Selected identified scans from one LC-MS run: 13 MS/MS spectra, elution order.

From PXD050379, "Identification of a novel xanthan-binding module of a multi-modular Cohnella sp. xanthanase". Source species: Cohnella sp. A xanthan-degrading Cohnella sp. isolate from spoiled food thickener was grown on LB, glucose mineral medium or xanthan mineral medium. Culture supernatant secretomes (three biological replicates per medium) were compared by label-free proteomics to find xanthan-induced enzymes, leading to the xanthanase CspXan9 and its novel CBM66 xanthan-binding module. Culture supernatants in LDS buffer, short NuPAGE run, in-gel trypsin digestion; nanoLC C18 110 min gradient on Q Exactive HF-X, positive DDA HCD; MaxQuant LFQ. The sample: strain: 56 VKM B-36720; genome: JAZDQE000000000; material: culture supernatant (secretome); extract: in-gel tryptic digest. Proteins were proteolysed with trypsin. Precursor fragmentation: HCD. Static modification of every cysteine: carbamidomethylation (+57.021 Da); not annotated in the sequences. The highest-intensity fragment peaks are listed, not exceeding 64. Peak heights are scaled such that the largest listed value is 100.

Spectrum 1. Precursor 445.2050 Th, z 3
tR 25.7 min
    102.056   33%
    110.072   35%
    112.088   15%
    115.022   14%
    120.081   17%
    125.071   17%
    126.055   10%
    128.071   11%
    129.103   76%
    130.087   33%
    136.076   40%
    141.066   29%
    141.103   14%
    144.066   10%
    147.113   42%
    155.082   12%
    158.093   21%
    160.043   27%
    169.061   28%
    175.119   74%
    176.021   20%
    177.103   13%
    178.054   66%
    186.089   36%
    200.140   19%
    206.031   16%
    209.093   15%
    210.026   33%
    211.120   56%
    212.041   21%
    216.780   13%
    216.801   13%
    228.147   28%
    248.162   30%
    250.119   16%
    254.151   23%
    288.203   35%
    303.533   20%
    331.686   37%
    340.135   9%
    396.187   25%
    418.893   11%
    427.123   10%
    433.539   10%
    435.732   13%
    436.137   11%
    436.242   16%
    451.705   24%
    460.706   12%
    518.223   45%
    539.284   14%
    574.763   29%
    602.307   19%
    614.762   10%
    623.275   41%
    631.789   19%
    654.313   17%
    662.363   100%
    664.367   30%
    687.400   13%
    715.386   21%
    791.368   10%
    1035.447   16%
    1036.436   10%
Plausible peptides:
1. ANIDEHDYQTK, 0.99
Fragment assignments: imm(E) (102.056), imm(H) (110.072), y1-18 (129.103), y1-17 (130.087), imm(Y) (136.076), y1 (147.113), a2 (158.093), b2-17 (169.061), b2 (186.089), y2 (248.162), y6^2 (396.187), y7-18^2 (451.705), y7^2 (460.706), y8^2 (518.223), y4 (539.284), y9^2 (574.763), y10-17^2 (623.275), y10^2 (631.789), y5 (654.313), y6 (791.368), y8 (1035.447)

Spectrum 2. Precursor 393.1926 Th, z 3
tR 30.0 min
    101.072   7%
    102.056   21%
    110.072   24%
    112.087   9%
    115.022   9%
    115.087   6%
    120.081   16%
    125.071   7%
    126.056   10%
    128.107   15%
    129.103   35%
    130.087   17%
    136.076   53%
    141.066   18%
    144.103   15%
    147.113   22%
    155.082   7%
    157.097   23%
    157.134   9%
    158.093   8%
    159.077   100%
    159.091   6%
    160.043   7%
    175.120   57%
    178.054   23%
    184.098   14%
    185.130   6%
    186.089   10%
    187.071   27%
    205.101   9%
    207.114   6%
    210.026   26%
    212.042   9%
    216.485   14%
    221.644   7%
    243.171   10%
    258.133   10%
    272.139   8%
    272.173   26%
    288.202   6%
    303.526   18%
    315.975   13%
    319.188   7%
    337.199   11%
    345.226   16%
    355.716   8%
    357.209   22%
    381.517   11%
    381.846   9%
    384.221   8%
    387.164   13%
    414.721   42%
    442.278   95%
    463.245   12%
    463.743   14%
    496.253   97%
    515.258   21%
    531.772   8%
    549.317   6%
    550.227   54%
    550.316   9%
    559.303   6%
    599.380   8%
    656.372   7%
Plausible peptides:
1. DAYDRDPGLR, 0.99
Fragment assignments: imm(R-17) (112.087), imm(Y) (136.076), int(PG) (155.082), y1-17 (158.093), a2 (159.077), y1 (175.120), b2 (187.071), y4^2 (221.644), y2 (288.202), y3 (345.226), y6^2 (357.209), int(DRD) (387.164), y7^2 (414.721), y4 (442.278), y8^2 (496.253), y9^2 (531.772), int(YDRD) (550.227)

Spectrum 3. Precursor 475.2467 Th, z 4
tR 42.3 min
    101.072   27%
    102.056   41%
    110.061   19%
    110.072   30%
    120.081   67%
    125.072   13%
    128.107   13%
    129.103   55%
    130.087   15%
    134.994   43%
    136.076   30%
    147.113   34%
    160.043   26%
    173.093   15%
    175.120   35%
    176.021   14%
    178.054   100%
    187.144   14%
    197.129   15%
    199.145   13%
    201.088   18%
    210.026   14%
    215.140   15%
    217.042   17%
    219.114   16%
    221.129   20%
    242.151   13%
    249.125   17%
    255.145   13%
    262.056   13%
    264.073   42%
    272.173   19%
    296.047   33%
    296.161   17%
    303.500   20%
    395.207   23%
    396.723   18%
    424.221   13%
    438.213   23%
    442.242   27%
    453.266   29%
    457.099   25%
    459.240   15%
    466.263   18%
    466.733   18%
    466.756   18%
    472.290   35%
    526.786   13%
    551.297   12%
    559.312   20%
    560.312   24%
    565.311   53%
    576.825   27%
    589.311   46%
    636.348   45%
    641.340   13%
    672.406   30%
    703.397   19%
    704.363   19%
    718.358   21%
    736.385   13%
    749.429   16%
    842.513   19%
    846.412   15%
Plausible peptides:
1. GKDHLLQLM(+15.99)QEFSHAK, 0.99
Fragment assignments: imm(Q) (101.072), imm(E) (102.056), imm(H) (110.072), imm(F) (120.081), y1-18 (129.103), y1-17 (130.087), y1 (147.113), b7^2 (396.723), b4 (438.213), y4 (442.242), b8^2 (453.266), b9^2 (526.786), b5 (551.297), y5 (589.311), y6 (718.358), y7 (846.412)

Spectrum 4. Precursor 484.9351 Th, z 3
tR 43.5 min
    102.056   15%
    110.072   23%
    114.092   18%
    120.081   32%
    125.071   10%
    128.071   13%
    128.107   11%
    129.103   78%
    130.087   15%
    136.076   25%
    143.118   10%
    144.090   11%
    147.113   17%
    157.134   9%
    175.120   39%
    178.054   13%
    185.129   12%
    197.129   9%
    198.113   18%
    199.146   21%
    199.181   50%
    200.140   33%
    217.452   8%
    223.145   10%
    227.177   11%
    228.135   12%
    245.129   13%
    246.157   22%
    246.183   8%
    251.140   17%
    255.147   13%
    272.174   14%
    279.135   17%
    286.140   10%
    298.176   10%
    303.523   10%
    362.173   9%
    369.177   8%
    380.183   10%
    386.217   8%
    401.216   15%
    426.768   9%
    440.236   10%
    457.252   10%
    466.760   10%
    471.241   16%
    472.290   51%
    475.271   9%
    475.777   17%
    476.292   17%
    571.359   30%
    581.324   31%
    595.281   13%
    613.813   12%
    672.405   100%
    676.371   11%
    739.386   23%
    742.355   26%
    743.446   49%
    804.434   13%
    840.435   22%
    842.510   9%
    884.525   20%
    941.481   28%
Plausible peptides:
1. IIDGITTGLEQHR, 0.99
Fragment assignments: imm(E) (102.056), imm(H) (110.072), y1 (175.120), a2 (199.181), b2 (227.177), int(IDG) (286.140), y3 (440.236), y8^2 (471.241), y11^2 (613.813), y6 (739.386), y7 (840.435), b9 (884.525), y8 (941.481)

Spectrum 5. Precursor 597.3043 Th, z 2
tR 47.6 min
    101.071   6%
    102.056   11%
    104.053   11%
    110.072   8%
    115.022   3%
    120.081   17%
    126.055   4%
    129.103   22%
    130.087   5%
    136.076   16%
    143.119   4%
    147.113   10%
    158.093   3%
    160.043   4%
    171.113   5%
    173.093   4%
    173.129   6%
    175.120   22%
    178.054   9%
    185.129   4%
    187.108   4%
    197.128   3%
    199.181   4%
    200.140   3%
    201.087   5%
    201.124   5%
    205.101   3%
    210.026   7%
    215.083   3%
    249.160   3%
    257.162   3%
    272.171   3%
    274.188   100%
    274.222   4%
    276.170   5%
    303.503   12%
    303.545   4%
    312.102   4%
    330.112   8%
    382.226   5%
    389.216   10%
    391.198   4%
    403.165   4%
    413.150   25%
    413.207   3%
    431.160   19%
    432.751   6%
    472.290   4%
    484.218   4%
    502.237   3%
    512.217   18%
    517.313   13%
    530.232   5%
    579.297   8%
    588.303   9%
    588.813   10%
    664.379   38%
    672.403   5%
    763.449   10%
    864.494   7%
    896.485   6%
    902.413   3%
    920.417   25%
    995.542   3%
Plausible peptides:
1. (-17.03)-QSMTVFKDVR, 0.99
Fragment assignments: imm(Q) (101.071), imm(M) (104.053), imm(F) (120.081), y1-17 (158.093), int(TV-28) (173.129), y1 (175.120), int(TV) (201.124), y2-17 (257.162), y2 (274.188), int(FK) (276.170), b3-18 (312.102), b3 (330.112), y6^2 (382.226), y3 (389.216), int(FKD) (391.198), a4 (403.165), b4-18 (413.150), b4 (431.160), y7^2 (432.751), a5 (502.237), b5-18 (512.217), y4 (517.313), b5 (530.232), prec-18^2 (588.303), y5 (664.379), y6 (763.449), y7 (864.494), b8-18 (902.413), b8 (920.417), y8 (995.542)

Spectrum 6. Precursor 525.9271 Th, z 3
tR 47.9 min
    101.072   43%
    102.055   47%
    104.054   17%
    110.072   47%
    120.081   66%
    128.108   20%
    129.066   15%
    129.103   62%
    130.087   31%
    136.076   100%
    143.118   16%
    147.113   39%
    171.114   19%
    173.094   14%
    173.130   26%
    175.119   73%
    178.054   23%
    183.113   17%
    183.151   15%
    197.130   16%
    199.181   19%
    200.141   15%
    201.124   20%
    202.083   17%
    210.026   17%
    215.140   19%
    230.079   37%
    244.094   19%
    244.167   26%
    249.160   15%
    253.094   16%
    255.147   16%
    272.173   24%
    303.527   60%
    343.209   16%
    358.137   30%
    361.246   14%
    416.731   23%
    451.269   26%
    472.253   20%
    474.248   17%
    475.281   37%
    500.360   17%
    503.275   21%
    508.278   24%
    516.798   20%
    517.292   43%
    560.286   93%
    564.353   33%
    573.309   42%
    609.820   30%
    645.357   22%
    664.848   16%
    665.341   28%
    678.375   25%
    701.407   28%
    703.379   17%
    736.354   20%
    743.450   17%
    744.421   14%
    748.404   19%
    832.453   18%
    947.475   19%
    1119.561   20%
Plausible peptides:
1. NDQVATDMHLYLR, 0.99
Fragment assignments: imm(Q) (101.072), imm(M) (104.054), imm(H) (110.072), imm(Y) (136.076), y1 (175.119), a2 (202.083), b2 (230.079), b3 (358.137), y6^2 (416.731), y3 (451.269), y7^2 (474.248), y9^2 (560.286), y4 (564.353), y10^2 (609.820), y11-18^2 (664.848), y11-17^2 (665.341), y5 (701.407), y6 (832.453), y7 (947.475), y9 (1119.561)

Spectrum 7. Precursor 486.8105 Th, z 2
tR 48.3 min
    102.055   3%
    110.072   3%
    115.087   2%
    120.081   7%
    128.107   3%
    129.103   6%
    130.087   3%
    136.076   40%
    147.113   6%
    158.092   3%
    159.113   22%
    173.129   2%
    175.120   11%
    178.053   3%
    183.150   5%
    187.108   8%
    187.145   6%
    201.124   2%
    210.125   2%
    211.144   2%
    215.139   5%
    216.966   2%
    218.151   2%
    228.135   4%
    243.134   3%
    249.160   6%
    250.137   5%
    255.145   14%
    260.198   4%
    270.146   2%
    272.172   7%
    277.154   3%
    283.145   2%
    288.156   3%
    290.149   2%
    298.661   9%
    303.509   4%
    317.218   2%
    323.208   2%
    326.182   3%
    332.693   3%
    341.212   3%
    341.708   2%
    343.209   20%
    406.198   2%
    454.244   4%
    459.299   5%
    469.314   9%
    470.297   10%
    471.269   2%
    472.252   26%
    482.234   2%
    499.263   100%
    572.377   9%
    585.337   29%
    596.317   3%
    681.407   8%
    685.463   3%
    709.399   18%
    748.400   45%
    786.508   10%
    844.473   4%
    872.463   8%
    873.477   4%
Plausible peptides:
1. SVTLIAAVAK, 0.90
Fragment assignments: y1-18 (129.103), y1-17 (130.087), y1 (147.113), a2 (159.113), b2 (187.108), y2-17 (201.124), y2 (218.151), b3-18 (270.146), b3 (288.156), y3 (317.218), y6 (572.377), y7 (685.463), y8 (786.508)
Likely also present: DRLNPLYLEAPR, 3+, precursor 486.27. Ions: y1 (175.120), y2 (272.172), y3 (343.209), y4 (472.252), b4 (499.263), y5 (585.337), b5 (596.317), b6 (709.399), y6 (748.400), b7 (872.463)

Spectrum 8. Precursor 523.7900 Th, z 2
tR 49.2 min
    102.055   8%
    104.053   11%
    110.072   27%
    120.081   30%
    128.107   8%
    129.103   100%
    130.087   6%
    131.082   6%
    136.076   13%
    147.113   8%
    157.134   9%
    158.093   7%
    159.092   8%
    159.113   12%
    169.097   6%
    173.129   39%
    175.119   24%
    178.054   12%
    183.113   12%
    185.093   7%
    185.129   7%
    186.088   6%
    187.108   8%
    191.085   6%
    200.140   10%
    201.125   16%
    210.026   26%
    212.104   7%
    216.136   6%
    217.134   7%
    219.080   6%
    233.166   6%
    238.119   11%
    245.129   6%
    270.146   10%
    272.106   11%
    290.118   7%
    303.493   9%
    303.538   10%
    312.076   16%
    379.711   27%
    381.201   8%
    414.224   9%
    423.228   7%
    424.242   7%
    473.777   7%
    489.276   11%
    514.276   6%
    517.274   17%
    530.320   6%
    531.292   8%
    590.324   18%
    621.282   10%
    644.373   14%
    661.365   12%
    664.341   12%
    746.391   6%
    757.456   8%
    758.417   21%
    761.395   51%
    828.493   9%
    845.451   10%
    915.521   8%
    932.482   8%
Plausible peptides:
1. MSALIDQLR, 0.90
Fragment assignments: imm(M) (104.053), y1-17 (158.093), y1 (175.119), a2 (191.085), b2 (219.080), b3-18 (272.106), b3 (290.118), y4 (531.292), y5 (644.373), y6 (757.456), y7 (828.493), y8 (915.521)
Likely also present: LSSPATLNSR, 2+, precursor 523.29. Ions: b2 (201.125), y4 (489.276), y5 (590.324), y6 (661.365), y7 (758.417), y8 (845.451), y9 (932.482)

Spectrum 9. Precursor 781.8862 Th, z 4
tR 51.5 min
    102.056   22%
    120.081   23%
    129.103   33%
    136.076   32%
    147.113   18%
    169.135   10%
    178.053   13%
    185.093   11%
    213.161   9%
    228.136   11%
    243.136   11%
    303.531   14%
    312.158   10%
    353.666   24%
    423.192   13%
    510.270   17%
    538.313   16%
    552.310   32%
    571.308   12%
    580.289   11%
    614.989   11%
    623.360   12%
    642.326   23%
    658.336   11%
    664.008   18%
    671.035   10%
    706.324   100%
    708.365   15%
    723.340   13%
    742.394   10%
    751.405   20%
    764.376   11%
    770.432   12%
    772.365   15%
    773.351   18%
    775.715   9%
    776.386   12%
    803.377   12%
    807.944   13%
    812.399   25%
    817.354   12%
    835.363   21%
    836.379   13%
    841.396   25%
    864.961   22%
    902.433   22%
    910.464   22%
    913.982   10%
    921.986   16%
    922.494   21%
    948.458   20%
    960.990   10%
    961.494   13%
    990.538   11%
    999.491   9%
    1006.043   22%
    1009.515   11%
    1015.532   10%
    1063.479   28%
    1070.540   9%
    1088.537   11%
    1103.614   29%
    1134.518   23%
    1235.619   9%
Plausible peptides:
1. KDIVDKYQIPIDSINTM(+15.99)ADLEPWM(+15.99)EK, 0.90
Fragment assignments: imm(E) (102.056), y1-18 (129.103), imm(Y) (136.076), y1 (147.113), y5^2 (353.666), y3 (423.192), b9^2 (552.310), b5 (571.308), y5-64 (642.326), y5 (706.324), y6-18 (817.354), y6 (835.363), b16-17^2 (913.982), b16^2 (922.494), y7 (948.458), y25^3 (999.491), y8 (1063.479), b9 (1103.614), y9 (1134.518)

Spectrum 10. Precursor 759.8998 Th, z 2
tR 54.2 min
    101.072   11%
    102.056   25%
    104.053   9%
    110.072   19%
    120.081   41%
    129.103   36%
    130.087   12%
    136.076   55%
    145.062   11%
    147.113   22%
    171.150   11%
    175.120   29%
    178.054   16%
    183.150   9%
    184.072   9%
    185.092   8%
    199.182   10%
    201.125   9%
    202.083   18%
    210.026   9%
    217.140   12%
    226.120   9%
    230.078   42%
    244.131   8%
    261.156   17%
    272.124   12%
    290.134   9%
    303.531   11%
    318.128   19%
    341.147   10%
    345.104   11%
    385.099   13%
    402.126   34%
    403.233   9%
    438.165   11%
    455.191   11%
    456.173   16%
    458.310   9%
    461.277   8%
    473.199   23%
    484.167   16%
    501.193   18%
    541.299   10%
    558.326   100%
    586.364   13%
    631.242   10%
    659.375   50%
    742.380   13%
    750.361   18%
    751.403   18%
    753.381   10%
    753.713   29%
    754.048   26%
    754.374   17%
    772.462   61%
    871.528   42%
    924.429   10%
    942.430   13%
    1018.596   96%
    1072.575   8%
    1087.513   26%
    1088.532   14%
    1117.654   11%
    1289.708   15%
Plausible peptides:
1. NDDGVFVLTPSLNK, 0.99
Fragment assignments: imm(F) (120.081), y1-18 (129.103), y1-17 (130.087), y1 (147.113), int(PS) (185.092), int(SL) (201.125), a2 (202.083), b2 (230.078), y2-17 (244.131), y2 (261.156), int(DGV) (272.124), b3 (345.104), b4-17 (385.099), b4 (402.126), int(GVFV) (403.233), y4 (461.277), a5 (473.199), b5-17 (484.167), b5 (501.193), y5-17 (541.299), y5 (558.326), b6-17 (631.242), y6 (659.375), y7 (772.462), y8 (871.528), y9 (1018.596), y10 (1117.654), y12 (1289.708)

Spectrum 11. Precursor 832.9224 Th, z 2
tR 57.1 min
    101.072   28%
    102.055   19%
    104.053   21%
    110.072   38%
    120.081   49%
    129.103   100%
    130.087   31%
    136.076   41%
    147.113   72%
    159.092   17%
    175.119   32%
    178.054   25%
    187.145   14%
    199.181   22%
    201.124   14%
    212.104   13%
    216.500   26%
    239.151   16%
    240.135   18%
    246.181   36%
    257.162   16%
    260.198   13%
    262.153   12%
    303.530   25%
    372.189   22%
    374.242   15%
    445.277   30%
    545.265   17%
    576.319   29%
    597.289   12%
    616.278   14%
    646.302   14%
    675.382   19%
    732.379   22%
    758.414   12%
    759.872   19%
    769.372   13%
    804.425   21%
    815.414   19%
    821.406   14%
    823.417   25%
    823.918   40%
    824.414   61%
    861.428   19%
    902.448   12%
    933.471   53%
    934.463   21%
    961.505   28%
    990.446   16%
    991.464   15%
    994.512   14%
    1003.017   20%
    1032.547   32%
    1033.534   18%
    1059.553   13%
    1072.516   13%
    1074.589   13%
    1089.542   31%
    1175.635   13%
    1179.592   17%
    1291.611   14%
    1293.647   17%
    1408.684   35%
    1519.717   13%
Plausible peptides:
1. KQDNFVEEVMAQVK, 0.99
Fragment assignments: imm(Q) (101.072), imm(E) (102.055), imm(M) (104.053), imm(F) (120.081), y1-18 (129.103), y1-17 (130.087), y1 (147.113), b2-18 (239.151), b2-17 (240.135), y2 (246.181), b2 (257.162), b3 (372.189), y3 (374.242), y4 (445.277), b9^2 (545.265), y5 (576.319), b5-17 (616.278), b11^2 (646.302), y6 (675.382), b6 (732.379), b13^2 (759.872), y7 (804.425), prec-18^2 (823.918), prec-17^2 (824.414), y8 (933.471), b8 (990.446), y9 (1032.547), b9-17 (1072.516), b9 (1089.542), y10 (1179.592), b11 (1291.611), y11 (1293.647), y12 (1408.684), y13-17 (1519.717)

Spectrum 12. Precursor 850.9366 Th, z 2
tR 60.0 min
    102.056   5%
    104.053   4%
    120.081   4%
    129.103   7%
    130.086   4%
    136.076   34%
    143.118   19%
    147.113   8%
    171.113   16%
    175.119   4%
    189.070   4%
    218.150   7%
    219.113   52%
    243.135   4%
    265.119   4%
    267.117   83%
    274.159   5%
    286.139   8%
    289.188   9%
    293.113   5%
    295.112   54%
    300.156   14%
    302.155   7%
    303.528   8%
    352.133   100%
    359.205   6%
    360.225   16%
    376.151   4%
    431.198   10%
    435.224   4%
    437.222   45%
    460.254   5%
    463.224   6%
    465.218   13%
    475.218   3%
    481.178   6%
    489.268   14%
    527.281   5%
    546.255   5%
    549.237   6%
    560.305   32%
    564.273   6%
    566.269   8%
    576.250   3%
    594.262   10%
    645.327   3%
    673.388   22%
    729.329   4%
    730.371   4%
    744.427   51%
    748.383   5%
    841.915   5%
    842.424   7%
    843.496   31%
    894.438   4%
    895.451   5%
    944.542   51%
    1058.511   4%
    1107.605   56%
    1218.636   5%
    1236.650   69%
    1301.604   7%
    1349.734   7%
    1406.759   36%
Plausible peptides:
1. YMGIEYTVAIAEAAAK, 0.99
Fragment assignments: imm(E) (102.056), imm(M) (104.053), y1-18 (129.103), y1-17 (130.086), imm(Y) (136.076), int(GI-28) (143.118), y1 (147.113), int(GI) (171.113), int(MG) (189.070), y2 (218.150), int(IE) (243.135), int(YT) (265.119), a2 (267.117), y3 (289.188), int(EY) (293.113), b2 (295.112), int(GIE) (300.156), int(MGI) (302.155), b3 (352.133), y4 (360.225), int(MGIE) (431.198), int(YTVA) (435.224), a4 (437.222), b4 (465.218), y5 (489.268), y6 (560.305), a5 (566.269), b5-18 (576.250), b5 (594.262), y7 (673.388), y8 (744.427), prec-17^2 (842.424), y9 (843.496), y10 (944.542), y11 (1107.605), y12-18 (1218.636), y12 (1236.650), y13 (1349.734), y14 (1406.759)

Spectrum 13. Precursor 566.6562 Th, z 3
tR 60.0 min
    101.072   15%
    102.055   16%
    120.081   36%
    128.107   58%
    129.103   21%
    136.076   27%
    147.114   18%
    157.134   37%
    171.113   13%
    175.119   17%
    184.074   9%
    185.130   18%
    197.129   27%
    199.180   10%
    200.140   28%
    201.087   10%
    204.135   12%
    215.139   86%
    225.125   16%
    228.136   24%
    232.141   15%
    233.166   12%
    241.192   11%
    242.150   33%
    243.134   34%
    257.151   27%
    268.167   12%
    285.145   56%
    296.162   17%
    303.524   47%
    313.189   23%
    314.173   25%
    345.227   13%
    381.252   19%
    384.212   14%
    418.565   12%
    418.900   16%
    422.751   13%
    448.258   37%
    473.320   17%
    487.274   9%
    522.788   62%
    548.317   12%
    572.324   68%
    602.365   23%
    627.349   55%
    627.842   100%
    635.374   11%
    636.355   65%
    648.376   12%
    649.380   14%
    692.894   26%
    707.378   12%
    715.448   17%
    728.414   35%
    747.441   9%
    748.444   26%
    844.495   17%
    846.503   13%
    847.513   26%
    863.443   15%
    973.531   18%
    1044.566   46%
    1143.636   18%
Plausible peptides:
1. ELAIQVAEEIEKLGR, 0.99
Fragment assignments: imm(Q) (101.072), a1 (102.055), int(LA-28) (157.134), int(VA) (171.113), y1 (175.119), int(LA) (185.130), int(QV-28) (200.140), int(AE) (201.087), a2 (215.139), b2-18 (225.125), int(QV) (228.136), y2 (232.141), int(IQ) (242.150), b2 (243.134), b3-18 (296.162), int(AIQ) (313.189), b3 (314.173), y3 (345.227), y7^2 (422.751), y4 (473.320), y8^2 (487.274), y9^2 (522.788), y10^2 (572.324), y5 (602.365), y11-18^2 (627.349), y11-17^2 (627.842), y11^2 (636.355), y12^2 (692.894), y6 (715.448), y13^2 (728.414), y7 (844.495), y8 (973.531), y9 (1044.566), y10 (1143.636)